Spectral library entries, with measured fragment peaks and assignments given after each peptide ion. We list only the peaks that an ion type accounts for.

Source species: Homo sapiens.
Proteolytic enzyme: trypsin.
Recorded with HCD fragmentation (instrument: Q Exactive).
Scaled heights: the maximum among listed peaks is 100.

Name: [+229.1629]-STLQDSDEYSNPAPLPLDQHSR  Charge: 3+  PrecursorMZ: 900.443
136.076 | 53 (imm Y)
141.102 | 8 (PA-CO internal)
169.097 | 10 (PA internal)
175.119 | 19 (y1)
183.149 | 23 (PL-CO internal)
211.144 | 8 (PL internal)
212.103 | 7 (NP internal)
230.170 | 40 (cleaved tag)
245.077 | 12 (DE internal)
262.151 | 6 (y2)
266.150 | 7 (PAP internal)
317.202 | 14 (b1)
326.171 | 8 (PLD internal)
382.183 | 5 (y3-NH3)
399.210 | 7 (y3)
418.251 | 19 (b2)
426.720 | 29 (y7++)
454.231 | 5 (PLDQ internal)
503.340 | 8 (a3)
510.242 | 6 (y4-NH3)
527.269 | 56 (y4)
531.335 | 40 (b3)
591.290 | 7 (PLDQH internal)
642.297 | 17 (y5)
659.394 | 35 (b4)
755.382 | 11 (y6)
774.422 | 42 (b5)
835.407 | 14 (y7-NH3)
852.434 | 65 (y7)
861.453 | 18 (b6)
965.519 | 7 (y8)
976.480 | 54 (b7)
1045.545 | 8 (y9-NH3)
1062.571 | 100 (y9)
1077.528 | 10 (a8)
1105.523 | 62 (b8)
1133.604 | 12 (y10)
1230.660 | 30 (y11)
1240.590 | 6 (a9)
1268.586 | 11 (b9)
1337.607 | 11 (b10-H2O)
1355.618 | 5 (b10)
1469.661 | 14 (b11)
Confidence in the match: near certain, 99%

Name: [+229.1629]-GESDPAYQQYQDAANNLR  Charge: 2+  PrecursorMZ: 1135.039
136.076 | 8 (imm Y)
158.093 | 3 (y1-NH3)
169.097 | 3 (PA internal)
175.119 | 13 (y1)
230.170 | 17 (cleaved tag)
257.125 | 4 (QQ internal)
259.197 | 3 (a1)
271.176 | 3 (y2-NH3)
287.192 | 7 (b1)
288.203 | 5 (y2)
292.130 | 5 (YQ internal)
332.160 | 3 (PAY internal)
385.220 | 8 (y3-NH3)
388.240 | 14 (a2)
402.247 | 4 (y3)
407.155 | 3 (YQD internal)
416.235 | 16 (b2)
420.188 | 4 (YQQ internal)
460.219 | 5 (PAYQ internal)
475.273 | 5 (a3)
499.263 | 4 (y4-NH3)
503.267 | 11 (b3)
516.290 | 4 (y4)
587.328 | 4 (y5)
588.280 | 5 (y10-NH3++)
600.284 | 4 (b4-H2O)
618.295 | 100 (b4)
658.364 | 60 (y6)
715.347 | 5 (b5)
751.342 | 3 (PAYQQY internal)
758.391 | 8 (a6)
768.376 | 3 (b6-H2O)
773.392 | 4 (y7)
786.385 | 21 (b6)
901.451 | 4 (y8)
921.453 | 9 (a7)
949.449 | 11 (b7)
1049.513 | 3 (a8)
1064.514 | 9 (y9)
1077.506 | 9 (b8)
1192.574 | 5 (y10)
1205.566 | 5 (b9)
1303.601 | 4 (y11-NH3)
1320.636 | 4 (y11)
1483.688 | 2 (y12)
1634.755 | 4 (y14-NH3)
1651.784 | 34 (y14)
Confidence in the match: near certain, 99%

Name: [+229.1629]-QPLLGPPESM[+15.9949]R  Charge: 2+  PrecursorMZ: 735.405
158.092 | 4 (y1-NH3)
175.119 | 15 (y1)
230.170 | 42 (cleaved tag)
258.156 | 2 (y2-CH4SO)
324.156 | 4 (PPE internal)
330.234 | 39 (a1)
345.188 | 9 (y3-CH4SO)
358.229 | 66 (b1)
381.177 | 3 (GPPE internal)
455.282 | 5 (b2)
540.372 | 6 (a3)
568.367 | 18 (b3)
571.284 | 3 (y5-CH4SO)
653.456 | 4 (a4)
668.337 | 10 (y6-CH4SO)
681.451 | 14 (b4)
703.405 | 100 (prec-CH4SO++)
725.359 | 20 (y7-CH4SO)
738.473 | 22 (b5)
789.357 | 2 (y7)
838.443 | 13 (y8-CH4SO)
951.527 | 5 (y9-CH4SO)
1048.580 | 89 (y10-CH4SO)
1061.621 | 3 (b8)
1112.580 | 5 (y10)
Confidence in the match: near certain, 99%

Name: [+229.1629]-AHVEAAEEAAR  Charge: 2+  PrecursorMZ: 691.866
175.119 | 66 (y1)
230.170 | 76 (cleaved tag)
273.212 | 33 (a1)
301.207 | 57 (b1)
317.193 | 50 (y3)
369.212 | 71 (b5++)
404.729 | 42 (b6++)
410.272 | 39 (a2)
438.267 | 100 (b2)
446.236 | 45 (y4)
469.251 | 31 (b7++)
533.772 | 36 (b8++)
537.337 | 55 (b3)
666.378 | 66 (b4)
717.356 | 63 (y7)
808.449 | 41 (b6)
846.399 | 66 (y8)
937.494 | 46 (b7)
945.466 | 82 (y9)
1082.524 | 55 (y10)
Confidence in the match: near certain, 99%

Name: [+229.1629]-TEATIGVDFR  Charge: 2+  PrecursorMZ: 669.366
120.081 | 7 (imm F)
158.093 | 6 (y1-NH3)
175.119 | 25 (y1)
230.171 | 16 (cleaved tag)
303.223 | 3 (a1)
305.161 | 9 (y2-NH3)
322.188 | 100 (y2)
331.219 | 6 (b1)
420.189 | 3 (y3-NH3)
432.266 | 3 (a2)
460.262 | 11 (b2)
503.304 | 2 (a3)
531.299 | 11 (b3)
593.305 | 3 (y5)
604.353 | 3 (a4)
614.337 | 6 (b4-H2O)
632.347 | 20 (b4)
717.436 | 3 (a5)
727.421 | 2 (b5-H2O)
745.431 | 8 (b5)
802.453 | 14 (b6)
807.436 | 2 (y7)
878.475 | 6 (y8)
901.522 | 4 (b7)
1007.519 | 3 (y9)
1016.548 | 22 (b8)
Confidence in the match: near certain, 99%